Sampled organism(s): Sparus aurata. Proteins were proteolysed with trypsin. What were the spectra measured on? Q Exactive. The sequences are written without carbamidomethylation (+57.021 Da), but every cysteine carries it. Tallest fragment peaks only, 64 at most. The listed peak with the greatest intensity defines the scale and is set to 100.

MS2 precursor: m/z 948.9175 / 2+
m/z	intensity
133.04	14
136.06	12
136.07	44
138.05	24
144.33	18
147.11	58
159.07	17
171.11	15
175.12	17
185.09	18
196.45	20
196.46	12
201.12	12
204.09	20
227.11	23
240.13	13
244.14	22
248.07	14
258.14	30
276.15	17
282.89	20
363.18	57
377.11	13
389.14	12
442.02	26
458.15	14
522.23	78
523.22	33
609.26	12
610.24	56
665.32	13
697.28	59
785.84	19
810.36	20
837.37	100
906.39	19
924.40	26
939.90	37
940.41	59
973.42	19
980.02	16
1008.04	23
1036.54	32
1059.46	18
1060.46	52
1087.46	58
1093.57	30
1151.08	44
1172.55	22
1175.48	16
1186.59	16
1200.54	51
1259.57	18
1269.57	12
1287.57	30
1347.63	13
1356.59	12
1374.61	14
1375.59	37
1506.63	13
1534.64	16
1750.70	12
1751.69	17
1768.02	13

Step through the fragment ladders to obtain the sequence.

Precursor m/z = 948.9175, charge = 2+, neutral mass = 1895.820 Da.

y ions: C-terminus first, starting mass water plus a proton (19.018):
y1 147.11: +128.09 = K
y2 276.15: +129.04 = E
y3 363.18: +87.03 = S
y4 523.22: +160.04 = C(+57.02)
y5 610.24: +87.02 = S
y6 697.28: +87.04 = S
y7 810.36: +113.08 = L/I
y8 973.42: +163.06 = Y
y9 1060.46: +87.04 = S
y10 1175.48: +115.02 = D
y12 1375.59: +200.11 = a mass that would fit L/I + S, or T + V
The last y ion falls 521.24 short of MH+, which corresponds to residues left unassigned

Here is the b series, read from the N-terminus and starting from a proton (1.007):
b2 244.14: +243.13 = a mass that would fit D + K, or R + S
b4 522.23: +278.09 = a mass that would fit D + Y, or F + M, or M + M(+15.99)
b5 609.26: +87.03 = S
b7 837.37: +228.11 = a mass that would fit D + L/I, or E + V, or M + P
b8 924.40: +87.03 = S
b9 1087.46: +163.06 = Y
b10 1200.54: +113.08 = L/I
b11 1287.57: +87.03 = S
b12 1374.61: +87.04 = S
b13 1534.64: +160.03 = C(+57.02)
b15 1750.70: +216.06 = a mass that would fit D + T, or E + S
From the final b ion to the full peptide (MH+, water subtracted): 128.12 = K

From b 609.26, y 1175.48 and the neutral mass: 113.10 = L/I

Partial sequence: [gap 243.13][gap 278.09]SLDSYLSSCSEK. Read L as L or I.

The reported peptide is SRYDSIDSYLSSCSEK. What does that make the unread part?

The gap of 243.13 is SR, calculated 243.133.
The gap of 278.09 is YD, calculated 278.090.
The peptide's calculated mass is 1895.821 Da.

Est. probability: 0.99
Peak annotations: {"837.37": "b7", "522.23": "b4", "697.28": "y6", "940.41": "parent-NH3++", "1087.46": "b9", "147.11": "y1", "363.18": "y3", "610.24": "y5", "1060.46": "y9", "1200.54": "b10", "136.07": "imm Y", "939.90": "parent-H2O++", "1375.59": "y12", "523.22": "y4", "1287.57": "b11", "258.14": "y2-H2O", "924.40": "b8", "227.11": "b2-NH3", "1172.55": "a10", "244.14": "b2", "810.36": "y7", "973.42": "y8", "906.39": "b8-H2O", "1059.46": "a9", "1259.57": "a11", "1751.69": "b15 isotope", "276.15": "y2", "1175.48": "y10", "1534.64": "b13", "133.04": "imm C(cam)", "248.07": "int(SC)", "1374.61": "b12", "1506.63": "a13", "377.11": "int(CSE)", "201.12": "int(SI)", "1356.59": "b12-H2O", "1269.57": "b11-H2O", "609.26": "b5", "1750.70": "b15"}